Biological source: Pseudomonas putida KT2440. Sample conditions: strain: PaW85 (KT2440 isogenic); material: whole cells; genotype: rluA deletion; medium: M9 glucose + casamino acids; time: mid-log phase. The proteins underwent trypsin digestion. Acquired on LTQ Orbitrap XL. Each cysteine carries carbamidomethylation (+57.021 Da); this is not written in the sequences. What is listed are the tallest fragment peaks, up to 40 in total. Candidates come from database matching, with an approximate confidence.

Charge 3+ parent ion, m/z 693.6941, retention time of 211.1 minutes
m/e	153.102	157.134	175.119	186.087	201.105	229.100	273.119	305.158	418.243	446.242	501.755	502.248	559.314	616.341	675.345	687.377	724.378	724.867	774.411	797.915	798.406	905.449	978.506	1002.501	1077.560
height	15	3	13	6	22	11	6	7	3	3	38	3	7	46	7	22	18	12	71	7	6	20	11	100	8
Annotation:
175.12  y(1)
186.09  b(3)
201.11  PM-CO internal
229.10  PM internal
273.12  SGQ internal
418.24  a(5)
446.24  b(5)
501.76  y(10)++
559.31  y(5)
616.34  y(6)
687.38  y(7)
774.41  y(8)
905.45  y(9)
978.51  b(10)
1002.50  y(10)
1077.56  b(11)
Top candidate: AGGFLFLSGQVPMSAGGEVVR
Probability correct: 99%
Error: -0.7 ppm
Share of listed intensity explained: 83%
Bonds covered: 10 of 20
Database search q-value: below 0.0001
Protein match: Endoribonuclease (PP_2247, Q88KP3)
Position in protein: 22-42
Protein's organism: Pseudomonas putida
Observed mass: 2078.060 Da
Residues the ladder does not order: A1-G3, F4-L5, F6-Q10, G17-V20